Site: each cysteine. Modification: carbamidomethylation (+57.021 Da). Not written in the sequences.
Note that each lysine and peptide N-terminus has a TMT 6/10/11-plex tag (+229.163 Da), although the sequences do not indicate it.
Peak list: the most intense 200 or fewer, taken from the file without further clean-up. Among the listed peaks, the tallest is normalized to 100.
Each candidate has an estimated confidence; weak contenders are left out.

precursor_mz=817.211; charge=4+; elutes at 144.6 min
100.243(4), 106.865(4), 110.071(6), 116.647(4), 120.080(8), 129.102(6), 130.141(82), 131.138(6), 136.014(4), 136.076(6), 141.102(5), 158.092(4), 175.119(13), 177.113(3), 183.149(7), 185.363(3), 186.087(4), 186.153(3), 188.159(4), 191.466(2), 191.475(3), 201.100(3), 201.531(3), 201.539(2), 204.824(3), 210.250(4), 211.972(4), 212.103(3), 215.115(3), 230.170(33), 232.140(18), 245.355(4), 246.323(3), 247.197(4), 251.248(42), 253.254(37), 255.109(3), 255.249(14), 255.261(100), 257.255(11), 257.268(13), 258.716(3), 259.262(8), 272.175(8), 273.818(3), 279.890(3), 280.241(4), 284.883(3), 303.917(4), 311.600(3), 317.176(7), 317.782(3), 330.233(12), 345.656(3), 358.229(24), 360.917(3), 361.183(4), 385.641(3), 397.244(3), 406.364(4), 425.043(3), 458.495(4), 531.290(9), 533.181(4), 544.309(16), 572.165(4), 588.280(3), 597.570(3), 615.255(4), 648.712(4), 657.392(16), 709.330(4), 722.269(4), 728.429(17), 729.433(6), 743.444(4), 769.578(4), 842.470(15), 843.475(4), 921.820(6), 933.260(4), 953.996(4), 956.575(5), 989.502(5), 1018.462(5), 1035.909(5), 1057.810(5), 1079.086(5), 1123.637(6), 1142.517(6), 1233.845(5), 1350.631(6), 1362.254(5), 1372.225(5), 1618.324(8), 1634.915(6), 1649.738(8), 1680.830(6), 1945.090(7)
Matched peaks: 130.141 reporter, 131.138 reporter, 158.092 y1-NH3, 175.119 y1, 215.115 y2-NH3, 230.170 intact tag, 232.140 y2, 330.233 a1, 358.229 b1, 361.183 y3, 531.290 y5, 544.309 b2, 657.392 b3, 728.429 b4, 729.433 b4 M+1, 743.444 y7, 842.470 b5, 843.475 b5 M+1, 1123.637 b8
Leading candidate: QWLANPALDDRGLGEQATKLVVAEGR
Assignment confidence: 0.90
Modified residues: only the fixed ones; Formula: C138[13C]8H239N39[15N]2O43; Intensity explained: 35%; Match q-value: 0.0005; Order taken from the database: P6-L8, D9-K19, L20-V21, V22-A23

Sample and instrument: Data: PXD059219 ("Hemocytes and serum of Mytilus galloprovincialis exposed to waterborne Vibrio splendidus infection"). Taxon: Mytilus galloprovincialis. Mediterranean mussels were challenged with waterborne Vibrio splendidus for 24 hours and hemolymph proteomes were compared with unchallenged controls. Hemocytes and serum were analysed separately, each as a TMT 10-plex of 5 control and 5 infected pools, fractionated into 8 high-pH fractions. Experimental condition: run type: fraction series; material: hemocytes; tmt mix: 5 control and 5 Vibrio splendidus infected pools; fraction: high pH fraction 6. The protease here was trypsin. The instrument in this experiment was LTQ Orbitrap Elite.